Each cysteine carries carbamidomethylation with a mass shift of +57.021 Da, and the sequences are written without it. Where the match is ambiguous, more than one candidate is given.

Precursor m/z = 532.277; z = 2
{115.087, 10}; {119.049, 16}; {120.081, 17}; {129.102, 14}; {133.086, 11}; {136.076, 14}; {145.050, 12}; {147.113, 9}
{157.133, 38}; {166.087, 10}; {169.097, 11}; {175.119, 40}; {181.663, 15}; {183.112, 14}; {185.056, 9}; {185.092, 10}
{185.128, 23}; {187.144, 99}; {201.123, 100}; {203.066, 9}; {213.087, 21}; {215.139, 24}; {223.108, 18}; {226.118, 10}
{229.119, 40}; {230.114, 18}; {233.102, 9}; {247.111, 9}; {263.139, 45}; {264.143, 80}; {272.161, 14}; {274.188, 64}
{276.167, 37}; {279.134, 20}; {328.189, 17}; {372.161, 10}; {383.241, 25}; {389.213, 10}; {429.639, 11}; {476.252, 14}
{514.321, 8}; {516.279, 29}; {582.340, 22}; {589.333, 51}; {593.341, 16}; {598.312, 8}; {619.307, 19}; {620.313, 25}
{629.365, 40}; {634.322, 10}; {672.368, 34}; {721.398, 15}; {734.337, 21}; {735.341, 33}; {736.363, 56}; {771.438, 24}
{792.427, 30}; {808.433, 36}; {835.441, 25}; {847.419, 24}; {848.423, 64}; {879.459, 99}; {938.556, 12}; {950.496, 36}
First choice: DIVM[Oxidation]LSDVR
Match probability: 99%
PTMs: oxidation on M4
Molecular formula: C44H78N12O16S
Cleavages seen: 7 of 8
Protein match: Probable conserved Mce associated protein (Rv0177, O07421)
Protein positions: 63-71
Protein's organism: Mycobacterium tuberculosis
Measured neutral mass: 1062.539 Da
Residues the ladder does not order: D1-I2
Assigned peaks:
  175.119 y1
  274.188 y2
  389.213 y3
  476.252 y4
  589.333 y5
  736.363 y6
  835.441 y7
  229.119 b2
  328.189 b3
  230.114 y4-17^2+
  672.368 y6-64
  771.438 y7-64
  201.123 a2

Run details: Sampled organism(s): Mycobacterium tuberculosis H37Rv. The study uses induction of the ribosome-stalling toxin VapC4 in Mycobacterium tuberculosis to find newly synthesized proteins and help annotate open reading frames. A vapC4 expression plasmid was induced (or not) with anhydrotetracycline in a parental strain and a vapBC4 deletion strain, and nascent proteins were labelled and enriched. The proteins underwent trypsin digestion. Instrument used: Orbitrap Eclipse.